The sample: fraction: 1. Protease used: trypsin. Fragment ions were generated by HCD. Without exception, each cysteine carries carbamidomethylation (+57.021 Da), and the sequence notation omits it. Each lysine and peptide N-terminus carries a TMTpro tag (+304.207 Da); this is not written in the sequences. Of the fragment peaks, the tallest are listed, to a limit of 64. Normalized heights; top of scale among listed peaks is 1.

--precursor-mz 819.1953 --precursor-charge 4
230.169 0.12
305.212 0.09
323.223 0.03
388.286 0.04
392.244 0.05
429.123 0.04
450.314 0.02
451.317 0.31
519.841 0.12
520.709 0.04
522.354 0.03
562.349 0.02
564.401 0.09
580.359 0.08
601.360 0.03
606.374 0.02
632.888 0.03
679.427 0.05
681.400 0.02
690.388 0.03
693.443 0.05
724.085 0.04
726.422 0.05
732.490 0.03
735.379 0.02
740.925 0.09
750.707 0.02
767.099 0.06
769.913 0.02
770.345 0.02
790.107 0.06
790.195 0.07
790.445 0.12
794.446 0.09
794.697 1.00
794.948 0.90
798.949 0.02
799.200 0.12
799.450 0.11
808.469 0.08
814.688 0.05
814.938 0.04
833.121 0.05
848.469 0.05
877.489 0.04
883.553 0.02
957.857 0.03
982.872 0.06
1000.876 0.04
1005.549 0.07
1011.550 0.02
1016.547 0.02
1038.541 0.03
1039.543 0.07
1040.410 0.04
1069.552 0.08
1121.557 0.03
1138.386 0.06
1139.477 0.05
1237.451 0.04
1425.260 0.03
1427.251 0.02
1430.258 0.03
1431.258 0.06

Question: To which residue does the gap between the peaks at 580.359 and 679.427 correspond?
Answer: Taking the difference yields 99.068, in agreement with valine (V), residue mass 99.068.

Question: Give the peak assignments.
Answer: 451.317 [y1+ +K], 580.359 [y2+ +E], 679.427 [y3+ +V], 808.469 [y4+ +E], 392.244 [b1+ +S], 606.374 [b3+ +LT], 519.841 [b4++ +K], 632.888 [b6++ +PE], 740.925 [b8++ +TD], 681.400 [b10+++ +KE], 724.085 [b11+++ +Q], 767.099 [b12+++ +E], 562.349 [y2-H2O+], 877.489 [y5-H3PO4+], 848.469 [y9-H3PO4++], 1069.552 [y13-H3PO4++], 794.697 [precursor-H3PO4++++], 814.688 [precursor-H2O++++], 814.938 [precursor-NH3++++], 305.212 [tag ion], 794.948 [precursor-H3PO4++++ M+1]

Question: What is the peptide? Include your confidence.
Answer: SLTKPETDKEQES[Phospho]EVEK - high, 98%

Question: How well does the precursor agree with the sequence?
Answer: The m/z should be 819.1957 in theory, so the error is -0.4 ppm.

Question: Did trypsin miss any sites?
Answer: 1, located after K9.

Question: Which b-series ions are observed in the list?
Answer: b1, b3, b4, b6, b8, b10, b11 and b12.

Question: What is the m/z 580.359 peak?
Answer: The peak at m/z 580.359 belongs to y2+, i.e. the last 2 residues (EK), charge 1+.